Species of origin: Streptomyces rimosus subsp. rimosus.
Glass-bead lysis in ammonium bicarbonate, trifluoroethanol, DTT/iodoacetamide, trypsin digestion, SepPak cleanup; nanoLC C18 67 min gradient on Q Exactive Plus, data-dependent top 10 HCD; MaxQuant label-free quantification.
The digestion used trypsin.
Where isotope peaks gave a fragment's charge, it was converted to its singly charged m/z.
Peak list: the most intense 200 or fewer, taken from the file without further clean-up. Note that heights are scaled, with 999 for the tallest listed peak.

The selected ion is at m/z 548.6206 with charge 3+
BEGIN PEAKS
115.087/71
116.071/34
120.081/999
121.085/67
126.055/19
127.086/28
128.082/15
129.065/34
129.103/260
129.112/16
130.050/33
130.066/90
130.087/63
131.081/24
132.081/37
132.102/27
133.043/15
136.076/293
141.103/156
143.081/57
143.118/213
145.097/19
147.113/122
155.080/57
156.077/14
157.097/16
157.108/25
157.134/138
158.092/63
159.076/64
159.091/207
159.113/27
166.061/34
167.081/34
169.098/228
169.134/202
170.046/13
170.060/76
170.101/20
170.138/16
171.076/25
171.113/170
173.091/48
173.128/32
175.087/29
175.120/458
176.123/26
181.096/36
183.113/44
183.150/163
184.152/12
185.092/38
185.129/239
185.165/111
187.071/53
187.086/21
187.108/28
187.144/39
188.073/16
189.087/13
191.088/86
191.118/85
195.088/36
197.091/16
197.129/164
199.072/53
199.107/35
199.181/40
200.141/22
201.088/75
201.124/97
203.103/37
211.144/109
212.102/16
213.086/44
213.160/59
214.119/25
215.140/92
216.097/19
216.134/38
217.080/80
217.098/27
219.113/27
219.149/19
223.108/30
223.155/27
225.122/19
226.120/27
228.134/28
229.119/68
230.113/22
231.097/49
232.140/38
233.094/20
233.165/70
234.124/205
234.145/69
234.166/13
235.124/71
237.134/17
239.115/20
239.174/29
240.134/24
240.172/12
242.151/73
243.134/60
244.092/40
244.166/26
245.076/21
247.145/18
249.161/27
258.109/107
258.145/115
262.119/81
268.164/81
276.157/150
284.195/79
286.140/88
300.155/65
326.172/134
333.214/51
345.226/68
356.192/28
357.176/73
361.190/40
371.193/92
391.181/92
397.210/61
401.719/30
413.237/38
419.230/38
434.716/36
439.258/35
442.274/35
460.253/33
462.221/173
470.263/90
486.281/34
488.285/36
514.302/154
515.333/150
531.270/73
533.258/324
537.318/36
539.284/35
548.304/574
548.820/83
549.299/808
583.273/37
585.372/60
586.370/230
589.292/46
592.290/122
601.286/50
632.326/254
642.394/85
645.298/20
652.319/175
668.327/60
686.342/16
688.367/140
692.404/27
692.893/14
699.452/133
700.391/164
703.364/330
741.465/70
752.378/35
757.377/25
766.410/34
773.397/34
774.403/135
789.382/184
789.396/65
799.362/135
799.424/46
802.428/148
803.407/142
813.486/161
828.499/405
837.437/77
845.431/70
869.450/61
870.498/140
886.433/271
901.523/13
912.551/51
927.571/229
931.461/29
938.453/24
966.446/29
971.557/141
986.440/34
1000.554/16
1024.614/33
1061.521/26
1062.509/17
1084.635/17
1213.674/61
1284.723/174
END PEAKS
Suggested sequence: IAGEVLSEAAAVAADEK, high, 99%
PTMs: none | Error: -0.9 ppm | Share of listed intensity explained: 18% | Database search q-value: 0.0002 | Source protein: HIT-like protein (SRIMR7_27430, A0ABY3ZBR8) | Taxon: Streptomyces rimosus | Stretches of unproven order: I1-A2, S7-E8
Fragment ions: 703.364 y7, 533.258 y5, 129.103 y1-H2O, 632.326 y6, 185.129 b2, 462.221 y4, 276.157 y2, 157.134 a2, 774.403 y8, 147.113 y1, 258.145 y2-H2O, 258.109 internal AGE, 371.193 b4, 391.181 y3, 470.263 b5, 286.140 internal GEV, 357.176 internal AGEV, 242.151 b3, 845.431 y9, 130.087 y1-NH3, 799.424 b8, 1061.521 y11, 757.377 y8-NH3, 214.119 internal AAA, 686.342 y7-NH3